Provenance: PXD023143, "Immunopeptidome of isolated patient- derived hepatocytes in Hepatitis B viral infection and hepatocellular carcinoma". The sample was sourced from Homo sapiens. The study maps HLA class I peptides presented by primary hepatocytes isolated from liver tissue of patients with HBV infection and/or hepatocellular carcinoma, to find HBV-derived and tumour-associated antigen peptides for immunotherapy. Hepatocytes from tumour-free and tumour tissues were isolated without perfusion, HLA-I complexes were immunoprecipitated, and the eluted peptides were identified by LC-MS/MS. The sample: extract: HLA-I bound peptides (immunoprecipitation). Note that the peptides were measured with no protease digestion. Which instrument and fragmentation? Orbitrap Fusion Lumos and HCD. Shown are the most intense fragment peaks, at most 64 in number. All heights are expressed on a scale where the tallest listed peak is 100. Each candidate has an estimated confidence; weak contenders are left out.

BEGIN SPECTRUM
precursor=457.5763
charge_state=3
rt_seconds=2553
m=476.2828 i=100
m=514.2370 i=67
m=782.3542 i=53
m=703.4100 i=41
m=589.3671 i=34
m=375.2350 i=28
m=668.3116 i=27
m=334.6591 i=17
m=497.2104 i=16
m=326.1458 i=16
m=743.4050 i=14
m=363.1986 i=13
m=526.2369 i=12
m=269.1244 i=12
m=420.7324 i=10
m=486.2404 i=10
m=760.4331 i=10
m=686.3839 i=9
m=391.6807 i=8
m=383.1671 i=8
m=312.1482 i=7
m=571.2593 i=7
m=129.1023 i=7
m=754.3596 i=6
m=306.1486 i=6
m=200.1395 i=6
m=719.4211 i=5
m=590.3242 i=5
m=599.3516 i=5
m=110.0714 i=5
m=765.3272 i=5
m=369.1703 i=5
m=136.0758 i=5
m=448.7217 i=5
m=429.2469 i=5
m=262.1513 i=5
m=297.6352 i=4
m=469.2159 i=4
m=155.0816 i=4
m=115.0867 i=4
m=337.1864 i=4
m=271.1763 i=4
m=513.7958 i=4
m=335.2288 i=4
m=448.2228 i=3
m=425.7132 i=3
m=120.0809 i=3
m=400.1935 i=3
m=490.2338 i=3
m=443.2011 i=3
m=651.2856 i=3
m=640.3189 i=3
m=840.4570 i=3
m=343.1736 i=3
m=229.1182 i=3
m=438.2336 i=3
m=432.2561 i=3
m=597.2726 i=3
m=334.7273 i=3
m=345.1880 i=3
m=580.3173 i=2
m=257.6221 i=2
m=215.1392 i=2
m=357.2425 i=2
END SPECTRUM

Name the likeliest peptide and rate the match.
ADRGNPGNITSRL [99%]

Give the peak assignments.
- 375.2350: y3+
- 476.2828: y4+
- 589.3671: y5+
- 703.4100: y6+
- 760.4331: y7+
- 429.2469: y8++
- 343.1736: b3+
- 400.1935: b4+
- 514.2370: b5+
- 257.6221: b5++
- 306.1486: b6++
- 668.3116: b7+
- 334.6591: b7++
- 782.3542: b8+
- 391.6807: b8++
- 448.2228: b9++
- 271.1763: y2-NH3+
- 686.3839: y6-NH3+
- 743.4050: y7-NH3+
- 840.4570: y8-NH3+
- 420.7324: y8-NH3++
- 326.1458: b3-NH3+
- 383.1671: b4-NH3+
- 497.2104: b5-NH3+
- 297.6352: b6-NH3++
- 651.2856: b7-NH3+
- 765.3272: b8-NH3+
- 490.2338: b10-NH3++
- 486.2404: a5+
- 640.3189: a7+
- 754.3596: a8+
- 155.0816: internal PG
- 215.1392: internal IT
- 269.1244: internal GNP
- 345.1880: internal TSR
- 443.2011: internal DRGN

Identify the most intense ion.
m/z 476.2828 is y4+: the last 4 residues (TSRL), charge 1+.

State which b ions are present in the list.
b3, b4, b5, b6, b7, b8 and b9.

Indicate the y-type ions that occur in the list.
y3, y4, y5, y6, y7 and y8.